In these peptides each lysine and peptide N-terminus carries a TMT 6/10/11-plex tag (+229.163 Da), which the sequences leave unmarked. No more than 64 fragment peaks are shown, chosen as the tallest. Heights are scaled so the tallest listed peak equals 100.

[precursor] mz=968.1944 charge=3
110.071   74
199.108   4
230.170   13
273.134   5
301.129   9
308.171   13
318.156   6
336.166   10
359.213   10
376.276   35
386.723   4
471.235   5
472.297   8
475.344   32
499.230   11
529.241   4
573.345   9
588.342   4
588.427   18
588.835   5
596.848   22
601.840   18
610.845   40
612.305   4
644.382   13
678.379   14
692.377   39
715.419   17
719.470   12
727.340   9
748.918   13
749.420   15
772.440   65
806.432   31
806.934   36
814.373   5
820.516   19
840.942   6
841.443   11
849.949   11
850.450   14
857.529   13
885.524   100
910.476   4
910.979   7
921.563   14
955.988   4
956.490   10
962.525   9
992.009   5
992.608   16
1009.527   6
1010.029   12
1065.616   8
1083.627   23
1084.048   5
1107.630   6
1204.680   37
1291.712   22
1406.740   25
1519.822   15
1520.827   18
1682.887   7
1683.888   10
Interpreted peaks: 110.071 imm H, 199.108 internal PT, 230.170 cleaved tag, 273.134 internal HY-CO, 301.129 internal HY, 318.156 internal PTH-H2O, 336.166 internal PTH, 359.213 b1, 376.276 y1, 472.297 b2, 475.344 y2, 499.230 internal PTHY, 529.241 internal HYID, 573.345 b3, 588.427 y3, 601.840 b10-H2O(2+), 610.845 b10(2+), 644.382 b4, 692.377 b11(2+), 715.419 b5, 719.470 y4, 727.340 internal PTHYID, 748.918 b12(2+), 749.420 b12(2+) 13C, 772.440 b6, 806.432 b13(2+), 806.934 b13(2+) 13C, 820.516 y5, 840.942 b14-H2O(2+), 841.443 b14-H2O(2+) 13C, 849.949 b14(2+), 850.450 b14(2+) 13C, 857.529 a7, 885.524 b7, 910.476 y14(2+), 910.979 y14(2+) 13C, 921.563 y6, 955.988 b16(2+), 962.525 parent-NH3(3+), 992.608 y7, 1009.527 y16(2+), 1010.029 y16(2+) 13C, 1065.616 b9-H2O, 1083.627 b9, 1107.630 y8, 1204.680 y9, 1291.712 y10, 1406.740 y11, 1519.822 y12, 1520.827 y12 13C, 1682.887 y13, 1683.888 y13 13C
Match: ELTAAGIPTHYIDSPDATTMIVK (confidence 99%)
Molecular formula: C124[13C]8H214N28[15N]2O40S; Precursor error: +1.7 ppm; Bonds covered: 21 of 22; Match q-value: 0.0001; Protein match: Phosphoribosylaminoimidazole-succinocarboxamide synthase (purC, A0A0D6UCX2); Location: 61-83; Species: Lacticaseibacillus rhamnosus

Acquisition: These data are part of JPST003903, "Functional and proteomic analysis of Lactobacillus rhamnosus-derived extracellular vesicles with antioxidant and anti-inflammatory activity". Taxonomy: Lacticaseibacillus rhamnosus. Experimental condition: strain: BS-Pro-8 (KCTC 15876BP); material: bacterial vesicles (extracellular vesicles and cell-derived vesicles, pooled); method: TMT 6-plex, nano-LC C18, Orbitrap Exploris 480; tmt channels: extracellular vesicles and cell-derived vesicles. Digest: trypsin. Fragmentation type: HCD.